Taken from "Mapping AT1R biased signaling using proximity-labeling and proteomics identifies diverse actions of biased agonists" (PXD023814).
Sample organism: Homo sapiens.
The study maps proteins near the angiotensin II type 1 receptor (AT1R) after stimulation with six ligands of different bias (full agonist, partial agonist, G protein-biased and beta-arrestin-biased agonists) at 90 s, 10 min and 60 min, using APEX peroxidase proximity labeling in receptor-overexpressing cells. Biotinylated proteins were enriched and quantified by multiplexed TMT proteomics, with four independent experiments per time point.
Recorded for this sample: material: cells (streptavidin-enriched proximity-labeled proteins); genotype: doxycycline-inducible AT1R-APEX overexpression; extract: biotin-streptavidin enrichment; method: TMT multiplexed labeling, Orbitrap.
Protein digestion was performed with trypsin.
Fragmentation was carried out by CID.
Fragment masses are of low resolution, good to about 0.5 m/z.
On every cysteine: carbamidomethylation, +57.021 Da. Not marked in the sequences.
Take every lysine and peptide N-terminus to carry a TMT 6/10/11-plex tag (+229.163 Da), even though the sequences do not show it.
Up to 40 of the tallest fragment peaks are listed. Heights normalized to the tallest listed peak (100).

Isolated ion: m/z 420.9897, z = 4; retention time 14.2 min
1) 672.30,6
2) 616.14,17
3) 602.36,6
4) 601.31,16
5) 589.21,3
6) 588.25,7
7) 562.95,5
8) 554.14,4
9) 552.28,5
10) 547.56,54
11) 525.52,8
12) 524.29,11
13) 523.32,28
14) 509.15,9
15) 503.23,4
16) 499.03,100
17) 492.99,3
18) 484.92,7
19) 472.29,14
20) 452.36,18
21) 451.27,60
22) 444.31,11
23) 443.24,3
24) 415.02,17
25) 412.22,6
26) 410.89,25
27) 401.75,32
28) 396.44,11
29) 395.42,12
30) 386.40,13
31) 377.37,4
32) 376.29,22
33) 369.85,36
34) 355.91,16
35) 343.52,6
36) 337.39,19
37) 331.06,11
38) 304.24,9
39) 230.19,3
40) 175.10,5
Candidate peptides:
#1 TLIDRPAPHFER [99%]
Formula: C73[13C]4H122N21[15N]O20
Mass error: -0.8 ppm
Matched intensity: 55%
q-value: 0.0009
Neutral mass: 1679.930 Da
Stretches of unproven order: P6-A7
Assignments: y1 = 175.10 | y2 = 304.24 | b1 = 331.06 | y6-18(2+) or y9-18(3+) = 369.85 | b5(2+) = 415.02 | b2 = 444.31 | y3 = 451.27 | y3 isotope = 452.36 | b7(2+) = 499.03 | b8(2+) = 547.56 | y9(2+) = 562.95 | y4 = 588.25 | y4 isotope = 589.21 | b9(2+) = 616.14 | b4 = 672.30